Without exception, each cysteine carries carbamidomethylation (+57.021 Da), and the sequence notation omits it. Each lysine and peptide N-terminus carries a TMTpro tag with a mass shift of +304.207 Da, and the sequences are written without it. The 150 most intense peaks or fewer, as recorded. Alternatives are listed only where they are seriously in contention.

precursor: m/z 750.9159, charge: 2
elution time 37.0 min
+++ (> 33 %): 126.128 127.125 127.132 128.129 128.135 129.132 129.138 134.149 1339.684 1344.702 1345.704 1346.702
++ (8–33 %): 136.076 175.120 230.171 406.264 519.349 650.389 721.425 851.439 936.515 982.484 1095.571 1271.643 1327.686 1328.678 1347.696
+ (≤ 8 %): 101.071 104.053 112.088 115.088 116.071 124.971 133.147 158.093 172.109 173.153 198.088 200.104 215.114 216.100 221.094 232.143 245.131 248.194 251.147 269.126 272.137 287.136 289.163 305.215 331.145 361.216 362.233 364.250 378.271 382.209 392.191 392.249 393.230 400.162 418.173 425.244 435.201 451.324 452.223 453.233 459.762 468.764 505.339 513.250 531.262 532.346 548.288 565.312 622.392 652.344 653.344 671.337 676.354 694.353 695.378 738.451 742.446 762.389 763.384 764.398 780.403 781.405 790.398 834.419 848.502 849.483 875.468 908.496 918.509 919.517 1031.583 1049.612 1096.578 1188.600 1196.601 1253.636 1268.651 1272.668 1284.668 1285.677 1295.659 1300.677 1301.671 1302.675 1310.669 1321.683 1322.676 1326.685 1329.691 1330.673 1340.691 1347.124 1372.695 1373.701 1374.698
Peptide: TLMAQSIYGGR
P(correct): 99%
Next best: none in contention
Molecular formula: C59[13C]7H110N16[15N]2O19S
Error: +5.4 ppm
Intensity explained: 66%
Bond coverage: 10 of 10
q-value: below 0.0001
Order not shown by the fragments: none
Fragment ions: 134.149 tag reporter, 127.132 tag reporter, 128.135 tag reporter, 129.132 tag reporter, 129.138 tag reporter, 128.129 tag reporter, 127.125 tag reporter, 126.128 tag reporter, 650.389 b3, 175.120 y1, 406.264 b1, 1095.571 y10, 851.439 y8, 721.425 b4, 519.349 b2, 936.515 b6, 136.076 imm(Y), 982.484 y9, 452.223 y4, 652.344 y6, 849.483 b5, 918.509 b6-H2O, 158.093 y1-NH3, 565.312 y5, 435.201 y4-NH3, 272.137 y3-NH3, 780.403 y7, 289.163 y3, 305.215 whole tag, 763.384 y7-NH3, 112.088 imm(R-NH3), 781.405 y7 M+1, 101.071 imm(Q), 548.288 y10(2+), 762.389 y7-H2O, 104.053 imm(M), 378.271 a1, 287.136 int(AQS), 269.126 int(AQS-H2O), 622.392 a3, 232.143 y2, 1096.578 y10 M+1, 834.419 y8-NH3, 1031.583 b7-H2O, 653.344 y6 M+1, 919.517 b6-H2O M+1, 215.114 y2-NH3, 331.145 int(MAQ), 133.147 tag reporter, 1049.612 b7

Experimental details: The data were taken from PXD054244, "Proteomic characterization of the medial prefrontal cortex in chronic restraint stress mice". Derived from Mus musculus. Experimental condition: material: medial prefrontal cortex. Enzyme used for proteolysis: trypsin. The instrument used was Orbitrap Fusion Lumos.